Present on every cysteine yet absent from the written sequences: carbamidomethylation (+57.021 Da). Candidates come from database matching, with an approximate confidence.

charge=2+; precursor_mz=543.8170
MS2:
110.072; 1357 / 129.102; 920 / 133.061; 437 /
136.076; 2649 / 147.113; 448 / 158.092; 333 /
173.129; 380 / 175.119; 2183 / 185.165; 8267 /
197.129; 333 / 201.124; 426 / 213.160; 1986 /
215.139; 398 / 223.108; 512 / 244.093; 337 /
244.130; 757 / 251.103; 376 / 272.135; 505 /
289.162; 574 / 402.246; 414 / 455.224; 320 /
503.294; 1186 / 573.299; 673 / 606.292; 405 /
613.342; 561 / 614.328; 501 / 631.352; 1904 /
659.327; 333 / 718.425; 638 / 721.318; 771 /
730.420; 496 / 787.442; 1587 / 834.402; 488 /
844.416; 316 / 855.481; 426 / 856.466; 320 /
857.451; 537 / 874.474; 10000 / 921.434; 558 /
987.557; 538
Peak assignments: y1-NH3 158.09, int(IS-CO) 173.13, y1 175.12, a2 185.17, int(TI-H2O) 197.13, int(IS) 201.12, b2 213.16, int(TI) 215.14, int(SGV) 244.13, y2-NH3 272.14, y2 289.16, y3 402.25, y4 503.29, y5-H2O 613.34, y5-NH3 614.33, y5 631.35, y6 730.42, y7 787.44, y8-H2O 856.47, y8-NH3 857.45, y8 874.47, y9 987.56
Peptide call: VISGVQTINR (almost certain)
Mods: none | Elemental formula: C46H83N15O15 | Explained intensity: 74% | Stretches of unproven order: none

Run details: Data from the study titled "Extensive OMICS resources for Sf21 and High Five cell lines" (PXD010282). The study's record names Spodoptera frugiperda and Trichoplusia ni. Sample details: strain: Sf21; material: cells; extract: tryptic peptides, high pH reversed-phase prefractionated; method: MaxQuant Andromeda peak list, HCD FTMS. Proteins were subjected to digestion with trypsin. Fragment m/z values are singly charged equivalents where a charge could be assigned, and as recorded otherwise.